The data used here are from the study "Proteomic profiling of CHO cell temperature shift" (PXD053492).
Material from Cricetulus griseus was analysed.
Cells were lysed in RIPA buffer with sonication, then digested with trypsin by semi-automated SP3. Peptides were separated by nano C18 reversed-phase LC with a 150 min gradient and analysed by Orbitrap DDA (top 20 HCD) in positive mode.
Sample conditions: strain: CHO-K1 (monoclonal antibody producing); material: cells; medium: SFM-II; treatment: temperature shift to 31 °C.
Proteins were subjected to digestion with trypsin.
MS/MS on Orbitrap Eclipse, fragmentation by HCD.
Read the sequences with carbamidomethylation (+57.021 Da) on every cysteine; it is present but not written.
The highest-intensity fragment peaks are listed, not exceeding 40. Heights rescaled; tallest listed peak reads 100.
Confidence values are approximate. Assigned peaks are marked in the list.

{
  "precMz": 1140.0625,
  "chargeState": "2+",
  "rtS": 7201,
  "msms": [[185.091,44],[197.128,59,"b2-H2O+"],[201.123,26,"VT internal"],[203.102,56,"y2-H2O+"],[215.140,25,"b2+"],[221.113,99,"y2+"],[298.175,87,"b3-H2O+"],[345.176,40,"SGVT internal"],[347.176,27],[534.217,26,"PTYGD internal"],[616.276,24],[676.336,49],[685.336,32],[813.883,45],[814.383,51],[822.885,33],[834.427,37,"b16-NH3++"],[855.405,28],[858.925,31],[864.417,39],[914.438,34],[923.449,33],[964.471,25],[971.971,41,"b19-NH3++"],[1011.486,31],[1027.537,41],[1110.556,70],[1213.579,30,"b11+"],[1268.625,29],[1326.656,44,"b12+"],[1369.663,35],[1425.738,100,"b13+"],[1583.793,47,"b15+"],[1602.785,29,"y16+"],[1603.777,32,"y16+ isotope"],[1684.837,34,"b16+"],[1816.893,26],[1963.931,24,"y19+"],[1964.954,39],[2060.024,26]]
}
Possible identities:
- LTTPTYGDLNHLVSATMSGVTT (fairly confident)
Molecular formula: C98H159N25O35S
Monoisotopic mass: 2278.1151 Da
Matched intensity: 51%
Specificity: one end was not made by the enzyme